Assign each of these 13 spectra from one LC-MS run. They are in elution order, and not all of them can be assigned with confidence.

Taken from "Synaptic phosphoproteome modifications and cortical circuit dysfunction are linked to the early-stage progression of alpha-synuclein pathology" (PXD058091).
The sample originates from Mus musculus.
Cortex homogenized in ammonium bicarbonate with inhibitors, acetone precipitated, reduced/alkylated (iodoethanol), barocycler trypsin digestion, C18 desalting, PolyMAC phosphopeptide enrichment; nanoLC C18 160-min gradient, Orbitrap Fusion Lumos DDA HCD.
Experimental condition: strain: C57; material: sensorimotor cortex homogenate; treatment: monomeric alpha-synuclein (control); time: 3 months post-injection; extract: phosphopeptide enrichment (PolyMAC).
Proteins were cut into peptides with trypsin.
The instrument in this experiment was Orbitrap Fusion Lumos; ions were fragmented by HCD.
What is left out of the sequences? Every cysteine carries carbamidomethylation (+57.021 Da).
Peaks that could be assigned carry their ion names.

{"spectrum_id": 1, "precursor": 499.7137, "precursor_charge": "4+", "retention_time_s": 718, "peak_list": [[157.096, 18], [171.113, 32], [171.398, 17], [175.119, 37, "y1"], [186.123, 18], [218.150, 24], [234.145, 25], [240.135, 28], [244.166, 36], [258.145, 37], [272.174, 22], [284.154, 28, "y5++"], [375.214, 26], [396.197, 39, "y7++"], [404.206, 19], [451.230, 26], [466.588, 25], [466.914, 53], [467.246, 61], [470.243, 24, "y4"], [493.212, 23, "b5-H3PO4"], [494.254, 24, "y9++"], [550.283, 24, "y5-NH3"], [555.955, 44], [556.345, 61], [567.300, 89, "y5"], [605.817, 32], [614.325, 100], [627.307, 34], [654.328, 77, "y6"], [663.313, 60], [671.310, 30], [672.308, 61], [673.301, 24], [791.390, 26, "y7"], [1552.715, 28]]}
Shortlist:
1. S(ph)TANHDSESPVHSPSAHR (prob. 30%)
2. STANHDSES(ph)PVHSPSAHR (prob. 30%)
3. ST(ph)ANHDSESPVHSPSAHR (prob. 20%)
4. STANHDS(ph)ESPVHSPSAHR (prob. 10%)
Localization is not certain.

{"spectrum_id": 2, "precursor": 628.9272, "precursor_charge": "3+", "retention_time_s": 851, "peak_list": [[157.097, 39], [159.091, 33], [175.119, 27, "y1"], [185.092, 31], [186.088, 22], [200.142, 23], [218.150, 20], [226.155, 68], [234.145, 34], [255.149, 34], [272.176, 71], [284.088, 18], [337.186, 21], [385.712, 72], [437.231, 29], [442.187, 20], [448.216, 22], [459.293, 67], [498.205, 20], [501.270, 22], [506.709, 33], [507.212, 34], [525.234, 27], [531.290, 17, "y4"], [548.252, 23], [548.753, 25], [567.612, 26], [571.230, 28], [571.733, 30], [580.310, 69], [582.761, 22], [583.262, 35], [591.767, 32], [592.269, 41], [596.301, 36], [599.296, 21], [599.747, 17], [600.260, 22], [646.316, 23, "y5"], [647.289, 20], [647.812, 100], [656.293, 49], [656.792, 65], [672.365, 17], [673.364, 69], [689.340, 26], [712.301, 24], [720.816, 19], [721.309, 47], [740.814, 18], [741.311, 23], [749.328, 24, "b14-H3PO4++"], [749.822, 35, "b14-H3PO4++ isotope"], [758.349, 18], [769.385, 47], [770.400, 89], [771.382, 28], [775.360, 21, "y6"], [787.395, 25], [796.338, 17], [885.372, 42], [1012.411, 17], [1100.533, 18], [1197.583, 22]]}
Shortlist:
1. GTDDSPKNS(ph)QEDLQDR (prob. 40%)
2. GTDDS(ph)PKNSQEDLQDR (prob. 40%)
3. GT(ph)DDSPKNSQEDLQDR (prob. 10%)
Localization is not certain.

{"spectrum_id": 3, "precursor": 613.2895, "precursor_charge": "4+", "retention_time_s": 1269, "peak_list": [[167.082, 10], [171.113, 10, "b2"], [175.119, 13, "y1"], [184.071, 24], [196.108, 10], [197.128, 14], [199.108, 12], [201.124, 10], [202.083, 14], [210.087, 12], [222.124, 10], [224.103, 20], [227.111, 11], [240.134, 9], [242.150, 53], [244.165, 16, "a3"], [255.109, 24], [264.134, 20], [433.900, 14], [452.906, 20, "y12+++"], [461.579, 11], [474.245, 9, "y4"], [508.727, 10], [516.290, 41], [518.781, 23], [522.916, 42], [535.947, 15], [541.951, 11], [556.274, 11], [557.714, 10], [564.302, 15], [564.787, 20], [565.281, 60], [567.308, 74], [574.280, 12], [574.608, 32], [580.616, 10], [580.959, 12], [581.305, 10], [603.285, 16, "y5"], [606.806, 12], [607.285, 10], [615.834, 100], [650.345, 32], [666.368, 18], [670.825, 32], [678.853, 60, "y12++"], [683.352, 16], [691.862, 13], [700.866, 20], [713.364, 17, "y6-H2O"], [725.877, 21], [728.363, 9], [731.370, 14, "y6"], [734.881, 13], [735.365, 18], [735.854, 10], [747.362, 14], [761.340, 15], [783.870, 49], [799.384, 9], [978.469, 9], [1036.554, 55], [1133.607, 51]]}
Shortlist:
1. LGTGGGGSPDKS(ph)PSAQELKEQGNR (prob. 55%)
2. LGTGGGGS(ph)PDKSPSAQELKEQGNR (prob. 20%)
3. LGTGGGGSPDKSPS(ph)AQELKEQGNR (prob. 5%)
Localization is not certain.

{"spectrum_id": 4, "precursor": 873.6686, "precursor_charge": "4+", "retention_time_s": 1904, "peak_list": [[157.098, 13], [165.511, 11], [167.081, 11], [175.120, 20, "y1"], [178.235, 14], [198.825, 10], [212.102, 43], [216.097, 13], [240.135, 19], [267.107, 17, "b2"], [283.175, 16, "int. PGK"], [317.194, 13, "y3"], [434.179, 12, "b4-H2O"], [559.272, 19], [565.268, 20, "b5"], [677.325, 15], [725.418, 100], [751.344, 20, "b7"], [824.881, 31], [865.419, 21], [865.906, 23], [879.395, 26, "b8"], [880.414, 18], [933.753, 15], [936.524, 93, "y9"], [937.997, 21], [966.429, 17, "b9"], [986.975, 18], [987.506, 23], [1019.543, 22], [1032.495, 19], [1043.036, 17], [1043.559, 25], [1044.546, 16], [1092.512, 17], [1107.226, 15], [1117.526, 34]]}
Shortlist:
1. EHANIDAQSGSQAPNPSTTISPGKS(ph)PPPAKEAAR (prob. 20%)
2. EHANIDAQSGSQAPNPSTTIS(ph)PGKSPPPAKEAAR (prob. 20%)
3. EHANIDAQSGSQAPNPS(ph)TTISPGKSPPPAKEAAR (prob. 5%)
Localization is not certain.

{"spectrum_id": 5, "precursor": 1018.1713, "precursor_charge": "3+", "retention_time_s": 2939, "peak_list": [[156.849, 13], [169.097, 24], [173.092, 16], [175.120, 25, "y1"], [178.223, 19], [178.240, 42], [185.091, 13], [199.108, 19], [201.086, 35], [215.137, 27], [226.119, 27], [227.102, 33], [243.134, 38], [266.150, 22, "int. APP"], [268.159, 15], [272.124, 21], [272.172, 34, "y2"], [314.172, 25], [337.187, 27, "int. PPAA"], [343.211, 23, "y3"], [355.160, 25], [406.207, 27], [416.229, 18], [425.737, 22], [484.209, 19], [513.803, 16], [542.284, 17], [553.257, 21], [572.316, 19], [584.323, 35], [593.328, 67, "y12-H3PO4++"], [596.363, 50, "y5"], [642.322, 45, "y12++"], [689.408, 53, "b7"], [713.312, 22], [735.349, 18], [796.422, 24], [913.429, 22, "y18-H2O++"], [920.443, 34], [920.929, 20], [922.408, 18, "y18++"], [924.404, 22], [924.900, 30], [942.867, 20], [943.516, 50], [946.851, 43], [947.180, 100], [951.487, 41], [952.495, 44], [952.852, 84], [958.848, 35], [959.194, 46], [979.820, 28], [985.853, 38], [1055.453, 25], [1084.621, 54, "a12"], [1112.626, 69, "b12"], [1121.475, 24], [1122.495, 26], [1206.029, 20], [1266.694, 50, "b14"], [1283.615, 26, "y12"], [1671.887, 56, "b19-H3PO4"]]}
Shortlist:
1. RAPPGPLPPAASPGPPAAS(ph)PPAAPSS(ph)PRAPR (prob. 85%)
2. RAPPGPLPPAASPGPPAAS(ph)PPAAPS(ph)SPRAPR (prob. 5%)
Localization is not certain.
Mods: phosphorylation on S19 and phosphorylation on S26

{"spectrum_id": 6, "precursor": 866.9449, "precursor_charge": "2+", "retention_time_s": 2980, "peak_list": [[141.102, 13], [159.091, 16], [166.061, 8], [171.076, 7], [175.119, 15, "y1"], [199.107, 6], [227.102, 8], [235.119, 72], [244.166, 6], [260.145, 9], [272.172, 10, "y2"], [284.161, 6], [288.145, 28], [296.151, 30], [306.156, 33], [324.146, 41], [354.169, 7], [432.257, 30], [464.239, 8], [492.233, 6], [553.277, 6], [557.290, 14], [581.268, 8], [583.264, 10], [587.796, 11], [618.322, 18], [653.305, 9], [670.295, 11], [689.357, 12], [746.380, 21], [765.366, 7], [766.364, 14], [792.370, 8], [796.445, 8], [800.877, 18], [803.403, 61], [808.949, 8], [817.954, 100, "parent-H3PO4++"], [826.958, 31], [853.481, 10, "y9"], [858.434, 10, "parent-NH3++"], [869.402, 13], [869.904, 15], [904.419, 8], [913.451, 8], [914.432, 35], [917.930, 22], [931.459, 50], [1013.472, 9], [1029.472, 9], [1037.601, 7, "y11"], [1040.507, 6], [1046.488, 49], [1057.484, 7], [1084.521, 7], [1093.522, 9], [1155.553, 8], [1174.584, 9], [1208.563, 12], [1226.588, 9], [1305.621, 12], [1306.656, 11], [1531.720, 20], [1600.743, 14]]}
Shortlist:
1. ATRS(ph)AEALGPGALVSPR (prob. 55%)
2. AT(ph)RSAEALGPGALVSPR (prob. 15%)
Localization is not certain.

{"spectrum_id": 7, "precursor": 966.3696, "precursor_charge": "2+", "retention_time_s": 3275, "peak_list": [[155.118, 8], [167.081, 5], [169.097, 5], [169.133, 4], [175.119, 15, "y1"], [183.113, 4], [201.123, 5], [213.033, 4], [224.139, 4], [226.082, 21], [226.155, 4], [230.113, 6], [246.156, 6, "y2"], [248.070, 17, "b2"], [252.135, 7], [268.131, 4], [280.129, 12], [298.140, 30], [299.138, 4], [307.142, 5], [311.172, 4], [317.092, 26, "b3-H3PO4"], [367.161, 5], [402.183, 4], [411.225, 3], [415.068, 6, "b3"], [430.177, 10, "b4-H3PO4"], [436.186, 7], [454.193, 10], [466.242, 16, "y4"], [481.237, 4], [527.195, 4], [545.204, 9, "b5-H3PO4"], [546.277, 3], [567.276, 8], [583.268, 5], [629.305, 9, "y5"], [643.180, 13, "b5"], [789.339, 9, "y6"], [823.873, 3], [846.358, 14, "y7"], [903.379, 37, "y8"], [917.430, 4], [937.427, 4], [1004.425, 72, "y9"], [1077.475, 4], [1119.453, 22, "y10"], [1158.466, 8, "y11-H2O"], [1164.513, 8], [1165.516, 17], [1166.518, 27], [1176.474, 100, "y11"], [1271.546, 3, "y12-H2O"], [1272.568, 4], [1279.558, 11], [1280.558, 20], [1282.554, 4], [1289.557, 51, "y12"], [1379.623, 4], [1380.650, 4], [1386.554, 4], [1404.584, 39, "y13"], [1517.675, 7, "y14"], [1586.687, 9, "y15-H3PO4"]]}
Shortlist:
1. SCS(ph)LDLGDTGGCYGYAR (prob. 98%)
Mods: phosphorylation on S3
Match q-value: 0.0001

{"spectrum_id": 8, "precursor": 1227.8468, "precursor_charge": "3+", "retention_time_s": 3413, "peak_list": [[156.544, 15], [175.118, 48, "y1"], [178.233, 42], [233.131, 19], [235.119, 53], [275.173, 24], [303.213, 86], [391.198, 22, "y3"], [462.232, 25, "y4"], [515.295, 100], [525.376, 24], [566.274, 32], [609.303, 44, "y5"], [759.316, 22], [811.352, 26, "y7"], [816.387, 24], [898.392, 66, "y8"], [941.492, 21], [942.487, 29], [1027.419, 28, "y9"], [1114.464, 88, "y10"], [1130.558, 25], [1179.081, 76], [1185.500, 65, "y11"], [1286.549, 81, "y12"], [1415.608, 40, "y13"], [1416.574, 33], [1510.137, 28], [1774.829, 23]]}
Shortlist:
1. TAAKS(ph)PDLSNQNSDQANEEWETASESSDFASER (prob. 65%)
2. TAAKSPDLS(ph)NQNSDQANEEWETASESSDFASER (prob. 10%)
3. T(ph)AAKSPDLSNQNSDQANEEWETASESSDFASER (prob. 10%)
4. TAAKSPDLSNQNS(ph)DQANEEWETASESSDFASER (prob. 5%)
Localization is not certain.

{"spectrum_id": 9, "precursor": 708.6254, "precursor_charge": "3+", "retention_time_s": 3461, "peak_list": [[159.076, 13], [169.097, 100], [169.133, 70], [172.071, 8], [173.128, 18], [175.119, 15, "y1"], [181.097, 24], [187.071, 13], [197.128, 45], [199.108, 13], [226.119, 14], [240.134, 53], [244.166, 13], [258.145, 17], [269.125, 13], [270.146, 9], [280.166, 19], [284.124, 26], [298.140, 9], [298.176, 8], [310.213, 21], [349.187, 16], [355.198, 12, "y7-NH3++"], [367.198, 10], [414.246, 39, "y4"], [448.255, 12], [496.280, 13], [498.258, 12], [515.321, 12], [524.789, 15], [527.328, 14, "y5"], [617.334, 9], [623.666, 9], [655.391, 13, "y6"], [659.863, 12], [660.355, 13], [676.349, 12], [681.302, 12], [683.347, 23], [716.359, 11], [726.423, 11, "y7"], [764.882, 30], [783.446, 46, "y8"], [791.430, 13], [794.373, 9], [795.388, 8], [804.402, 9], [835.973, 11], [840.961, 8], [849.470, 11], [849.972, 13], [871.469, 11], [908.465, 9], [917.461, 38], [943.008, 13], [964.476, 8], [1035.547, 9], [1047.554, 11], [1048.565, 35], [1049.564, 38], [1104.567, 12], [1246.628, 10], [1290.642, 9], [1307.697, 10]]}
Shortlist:
1. (ac)-MEKS(ph)SSCES(ph)LGAQLPAAR (prob. 15%)
2. (ac)-MEKSSS(ph)CES(ph)LGAQLPAAR (prob. 15%)
3. (ac)-MEKSS(ph)S(ph)CESLGAQLPAAR (prob. 15%)
4. (ac)-MEKSS(ph)SCES(ph)LGAQLPAAR (prob. 15%)
Localization is not certain.

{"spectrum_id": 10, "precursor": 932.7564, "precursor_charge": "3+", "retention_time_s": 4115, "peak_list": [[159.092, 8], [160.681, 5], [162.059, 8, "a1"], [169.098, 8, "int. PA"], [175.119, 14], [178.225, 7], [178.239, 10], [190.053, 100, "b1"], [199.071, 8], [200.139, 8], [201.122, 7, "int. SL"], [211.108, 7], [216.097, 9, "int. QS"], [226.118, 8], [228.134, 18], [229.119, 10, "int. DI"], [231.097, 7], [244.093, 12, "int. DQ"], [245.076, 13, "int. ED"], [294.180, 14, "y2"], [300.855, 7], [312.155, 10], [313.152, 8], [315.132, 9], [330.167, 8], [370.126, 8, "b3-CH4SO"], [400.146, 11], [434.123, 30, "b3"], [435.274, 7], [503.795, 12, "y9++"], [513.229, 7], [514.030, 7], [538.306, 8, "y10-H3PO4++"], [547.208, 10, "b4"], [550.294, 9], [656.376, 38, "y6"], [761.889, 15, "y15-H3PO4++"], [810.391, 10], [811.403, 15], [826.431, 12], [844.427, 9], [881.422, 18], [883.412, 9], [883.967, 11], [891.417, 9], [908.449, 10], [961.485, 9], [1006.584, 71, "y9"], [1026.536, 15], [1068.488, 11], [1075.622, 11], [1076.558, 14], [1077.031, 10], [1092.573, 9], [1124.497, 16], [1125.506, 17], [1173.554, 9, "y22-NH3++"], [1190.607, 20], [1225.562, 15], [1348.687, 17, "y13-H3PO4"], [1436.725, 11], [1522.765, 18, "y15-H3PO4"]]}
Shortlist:
1. (ac)-M(ox)EDIDQSSLVSSSADS(ph)PPRPPPAFK (prob. 90%)
Mods: acetylation on the N-terminus, oxidation on M1 and phosphorylation on S16

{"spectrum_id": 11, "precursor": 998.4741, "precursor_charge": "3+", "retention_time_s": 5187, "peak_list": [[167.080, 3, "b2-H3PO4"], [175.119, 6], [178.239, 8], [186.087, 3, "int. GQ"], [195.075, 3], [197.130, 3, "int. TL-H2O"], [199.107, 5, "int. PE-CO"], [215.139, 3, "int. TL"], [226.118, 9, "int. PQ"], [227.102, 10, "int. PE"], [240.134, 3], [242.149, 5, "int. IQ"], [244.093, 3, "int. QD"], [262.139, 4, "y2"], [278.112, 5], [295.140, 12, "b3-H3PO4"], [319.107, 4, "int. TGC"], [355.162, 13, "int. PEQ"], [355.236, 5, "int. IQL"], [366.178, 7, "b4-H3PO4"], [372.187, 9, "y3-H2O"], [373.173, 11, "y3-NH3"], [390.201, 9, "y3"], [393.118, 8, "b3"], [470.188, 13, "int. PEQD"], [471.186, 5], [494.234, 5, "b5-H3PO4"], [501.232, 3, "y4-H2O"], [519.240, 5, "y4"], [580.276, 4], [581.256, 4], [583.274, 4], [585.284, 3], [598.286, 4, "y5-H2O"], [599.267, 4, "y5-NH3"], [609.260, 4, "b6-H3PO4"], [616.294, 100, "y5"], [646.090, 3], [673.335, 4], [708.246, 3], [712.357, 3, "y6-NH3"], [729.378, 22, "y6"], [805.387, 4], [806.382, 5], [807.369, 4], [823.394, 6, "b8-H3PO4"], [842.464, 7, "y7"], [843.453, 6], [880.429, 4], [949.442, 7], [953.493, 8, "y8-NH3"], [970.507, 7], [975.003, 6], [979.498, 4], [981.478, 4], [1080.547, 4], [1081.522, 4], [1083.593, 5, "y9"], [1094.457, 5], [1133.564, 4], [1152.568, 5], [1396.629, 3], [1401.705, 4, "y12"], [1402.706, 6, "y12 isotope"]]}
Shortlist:
1. S(ph)PQAQDTLGSLAGGQTGCTIQLLPEQDK (prob. 99%)
Mods: phosphorylation on S1

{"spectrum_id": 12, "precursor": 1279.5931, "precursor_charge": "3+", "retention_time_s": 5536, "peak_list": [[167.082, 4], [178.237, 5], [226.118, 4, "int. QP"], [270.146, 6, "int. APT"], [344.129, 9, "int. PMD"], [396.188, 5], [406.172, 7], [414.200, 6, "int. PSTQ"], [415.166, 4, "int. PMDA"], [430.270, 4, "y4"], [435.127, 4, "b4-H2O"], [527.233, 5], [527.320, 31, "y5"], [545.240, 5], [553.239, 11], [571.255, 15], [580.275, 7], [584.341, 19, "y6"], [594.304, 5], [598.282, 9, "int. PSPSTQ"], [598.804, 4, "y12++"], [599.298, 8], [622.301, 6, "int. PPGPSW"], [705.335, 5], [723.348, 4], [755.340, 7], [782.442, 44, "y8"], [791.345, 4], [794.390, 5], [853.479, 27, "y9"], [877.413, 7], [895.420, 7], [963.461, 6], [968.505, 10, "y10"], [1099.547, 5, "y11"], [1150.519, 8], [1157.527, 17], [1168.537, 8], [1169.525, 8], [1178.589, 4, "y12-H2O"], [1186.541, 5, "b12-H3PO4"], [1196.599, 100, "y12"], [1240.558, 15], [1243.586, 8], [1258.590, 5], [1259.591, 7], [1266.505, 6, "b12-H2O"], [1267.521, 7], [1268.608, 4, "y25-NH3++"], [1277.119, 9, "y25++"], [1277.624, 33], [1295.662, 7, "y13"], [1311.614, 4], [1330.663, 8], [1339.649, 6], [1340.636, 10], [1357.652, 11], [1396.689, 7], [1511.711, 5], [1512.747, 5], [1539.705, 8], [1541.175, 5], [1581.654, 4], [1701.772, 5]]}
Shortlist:
1. TS(ph)PSSFPSPSTQPPGPSWTATFDTVPMDAPTGPPVSK (prob. 40%)
2. TSPSSFPS(ph)PSTQPPGPSWTATFDTVPMDAPTGPPVSK (prob. 20%)
3. TSPSSFPSPS(ph)TQPPGPSWTATFDTVPMDAPTGPPVSK (prob. 10%)
4. TSPS(ph)SFPSPSTQPPGPSWTATFDTVPMDAPTGPPVSK (prob. 10%)
Localization is not certain.

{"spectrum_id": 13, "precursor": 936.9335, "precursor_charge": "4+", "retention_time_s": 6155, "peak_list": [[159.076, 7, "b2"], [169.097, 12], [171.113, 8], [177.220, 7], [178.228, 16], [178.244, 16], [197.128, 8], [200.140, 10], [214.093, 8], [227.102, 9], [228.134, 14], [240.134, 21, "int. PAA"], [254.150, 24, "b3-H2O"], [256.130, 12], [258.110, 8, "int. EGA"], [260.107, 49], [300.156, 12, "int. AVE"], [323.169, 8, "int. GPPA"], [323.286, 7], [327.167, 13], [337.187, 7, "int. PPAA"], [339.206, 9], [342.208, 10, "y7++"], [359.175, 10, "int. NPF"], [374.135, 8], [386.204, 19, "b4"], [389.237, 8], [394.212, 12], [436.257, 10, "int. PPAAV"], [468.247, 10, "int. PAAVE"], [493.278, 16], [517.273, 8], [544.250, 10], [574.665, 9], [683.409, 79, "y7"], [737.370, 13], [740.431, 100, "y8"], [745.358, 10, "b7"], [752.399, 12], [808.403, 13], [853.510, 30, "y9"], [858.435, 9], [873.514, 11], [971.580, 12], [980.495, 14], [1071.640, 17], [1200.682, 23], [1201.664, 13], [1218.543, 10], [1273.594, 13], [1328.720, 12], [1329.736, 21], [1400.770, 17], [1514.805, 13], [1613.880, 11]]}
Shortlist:
1. ASLNPFDEDDLSS(ph)PTEGAIS(ph)PAAVEAFLGPPAAVTK (prob. 30%)
2. ASLNPFDEDDLS(ph)SPTEGAIS(ph)PAAVEAFLGPPAAVTK (prob. 10%)
3. ASLNPFDEDDLS(ph)S(ph)PTEGAISPAAVEAFLGPPAAVTK (prob. 10%)
Localization is not certain.